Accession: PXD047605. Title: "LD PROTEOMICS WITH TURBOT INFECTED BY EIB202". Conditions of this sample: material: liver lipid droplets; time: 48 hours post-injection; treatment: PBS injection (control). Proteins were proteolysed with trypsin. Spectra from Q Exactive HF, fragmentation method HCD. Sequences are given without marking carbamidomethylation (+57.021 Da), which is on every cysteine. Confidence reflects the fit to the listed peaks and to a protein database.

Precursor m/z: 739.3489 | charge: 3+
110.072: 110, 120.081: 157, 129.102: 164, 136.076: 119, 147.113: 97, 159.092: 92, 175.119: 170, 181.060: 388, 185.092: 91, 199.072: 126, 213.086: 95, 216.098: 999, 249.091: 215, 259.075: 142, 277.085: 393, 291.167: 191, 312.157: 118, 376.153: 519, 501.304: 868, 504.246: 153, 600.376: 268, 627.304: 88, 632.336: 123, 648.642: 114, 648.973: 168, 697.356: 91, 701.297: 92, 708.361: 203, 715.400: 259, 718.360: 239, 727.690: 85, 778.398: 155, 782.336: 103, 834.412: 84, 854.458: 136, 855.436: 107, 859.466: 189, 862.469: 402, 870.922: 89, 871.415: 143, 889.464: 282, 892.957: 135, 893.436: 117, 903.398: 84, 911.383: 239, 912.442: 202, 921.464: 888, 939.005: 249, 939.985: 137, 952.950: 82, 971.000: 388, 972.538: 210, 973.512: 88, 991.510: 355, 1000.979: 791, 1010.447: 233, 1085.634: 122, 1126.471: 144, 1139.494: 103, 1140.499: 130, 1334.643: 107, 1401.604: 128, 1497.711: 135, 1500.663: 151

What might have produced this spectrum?
SQPYDKYDEVEFDVPIGSK
Assignment confidence: 99%

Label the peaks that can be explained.
216.10  b_2
501.30  y_5
1000.98  y_17++
376.15  PYD internal
862.47  y_8
991.51  y_9
600.38  y_6
715.40  y_7
291.17  y_3
129.10  y_1-H2O
120.08  imm. F
504.25  PYDK internal
1126.47  b_9
1497.71  y_13
199.07  b_2-NH3
136.08  imm. Y
312.16  DVP internal
1334.64  y_12
782.34  PYDKYD internal
147.11  y_1
870.92  y_15++